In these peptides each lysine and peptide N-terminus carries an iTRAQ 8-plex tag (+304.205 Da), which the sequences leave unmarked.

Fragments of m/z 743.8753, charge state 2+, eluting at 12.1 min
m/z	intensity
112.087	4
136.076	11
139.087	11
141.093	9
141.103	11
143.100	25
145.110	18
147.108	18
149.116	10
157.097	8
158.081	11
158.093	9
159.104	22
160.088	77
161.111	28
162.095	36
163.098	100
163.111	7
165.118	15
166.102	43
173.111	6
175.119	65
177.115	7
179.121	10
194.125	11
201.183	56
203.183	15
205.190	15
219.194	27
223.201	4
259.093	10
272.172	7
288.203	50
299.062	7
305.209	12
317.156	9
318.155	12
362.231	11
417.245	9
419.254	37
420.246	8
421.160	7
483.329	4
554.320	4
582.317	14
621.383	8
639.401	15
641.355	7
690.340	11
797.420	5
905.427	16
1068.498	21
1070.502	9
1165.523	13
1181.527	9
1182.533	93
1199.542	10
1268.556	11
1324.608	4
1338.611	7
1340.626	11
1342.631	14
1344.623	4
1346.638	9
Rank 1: NYSQGSEEIR
Est. probability: 99%
Monoisotopic mass: 1485.7366 Da
Share of listed intensity explained: 33%
Cleavages seen: 6 of 9
Order not shown by the fragments: S3-Q4, G5-E7
Ions assigned:
1182.53,b8-NH3
175.12,y1
288.20,y2
419.25,b1
1068.50,y9
905.43,y8
582.32,b2
136.08,immonium Y
690.34,y6
1199.54,b8
1181.53,b8-H2O
417.25,y3
158.09,y1-NH3
1070.50,b7
641.36,a3
797.42,b4
554.32,a2
112.09,immonium R-NH3

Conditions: Sample: Acanthochromis polyacanthus. Conditions of this sample: material: whole brain; time: juvenile, 5 weeks old; extract: protein, tryptic peptides, SCX fractionated; mixed channels: control and elevated CO2 (short-term, long-term, inter-generational) for sensitive and tolerant parental phenotypes. Protease: trypsin. Mass spectrometer used: Q Exactive HF.